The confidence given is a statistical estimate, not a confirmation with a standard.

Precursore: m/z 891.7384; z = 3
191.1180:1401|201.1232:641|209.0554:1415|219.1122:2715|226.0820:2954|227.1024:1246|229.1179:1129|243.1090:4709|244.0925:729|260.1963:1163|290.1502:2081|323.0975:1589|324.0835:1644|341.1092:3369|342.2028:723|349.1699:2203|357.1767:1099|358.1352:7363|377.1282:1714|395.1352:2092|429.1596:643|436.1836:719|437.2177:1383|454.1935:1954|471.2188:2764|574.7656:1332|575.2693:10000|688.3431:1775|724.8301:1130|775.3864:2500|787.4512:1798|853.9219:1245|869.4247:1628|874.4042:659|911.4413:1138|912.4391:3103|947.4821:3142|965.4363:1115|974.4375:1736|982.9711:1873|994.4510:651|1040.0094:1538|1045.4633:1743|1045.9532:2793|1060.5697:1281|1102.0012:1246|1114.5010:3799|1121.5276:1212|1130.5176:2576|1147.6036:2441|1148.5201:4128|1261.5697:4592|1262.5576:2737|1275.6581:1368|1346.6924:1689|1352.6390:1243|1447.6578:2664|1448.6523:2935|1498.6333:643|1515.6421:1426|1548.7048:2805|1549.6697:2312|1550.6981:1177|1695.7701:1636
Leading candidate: NQDLIC[+57.0215]SFFTWFSDHSLPESDK
Match probability: 99%
Share of listed intensity explained: 53%
Bonds covered: 15 of 21
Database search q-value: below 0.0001
From protein: Testis-specific Y-encoded-like protein 1 (TSPYL1, Q9H0U9)
Protein's organism: Homo sapiens
Ions assigned:
- 201.1232: SL internal
- 226.0820: b2-NH3
- 227.1024: PE internal
- 229.1179: DL internal
- 243.1090: b2
- 244.0925: QD internal
- 341.1092: b3-NH3
- 342.2028: DLI internal
- 349.1699: y3
- 357.1767: QDL internal
- 358.1352: b3
- 429.1596: PESD internal
- 454.1935: b4-NH3
- 471.2188: b4
- 575.2693: y5
- 688.3431: y6
- 775.3864: y7
- 912.4391: y8
- 965.4363: y16(2+)
- 1045.4633: y17(2+)
- 1102.0012: y18(2+)
- 1114.5010: y10
- 1261.5697: y11
- 1447.6578: y12
- 1448.6523: y12 M+1
- 1548.7048: y13
- 1695.7701: y14

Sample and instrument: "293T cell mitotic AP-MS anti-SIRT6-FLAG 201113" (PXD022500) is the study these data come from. Species of origin: Homo sapiens. The study asks how SIRT6 and the anaphase-promoting complex (APC/C) regulate each other during mitosis. HEK293T cells stably expressing FLAG-tagged SIRT6 or an empty vector were arrested in mitosis with paclitaxel, and anti-FLAG immunoprecipitates were analysed by affinity purification mass spectrometry to find SIRT6 interaction partners. Sample details: strain: HEK293T; material: cells; treatment: paclitaxel (mitotic arrest); time: mitosis; medium: DMEM with 10% fetal bovine serum; extract: anti-FLAG immunoprecipitation, in-gel digest. Peptides were generated by digestion with trypsin. Acquisition details: instrument Q Exactive HF, fragmentation HCD.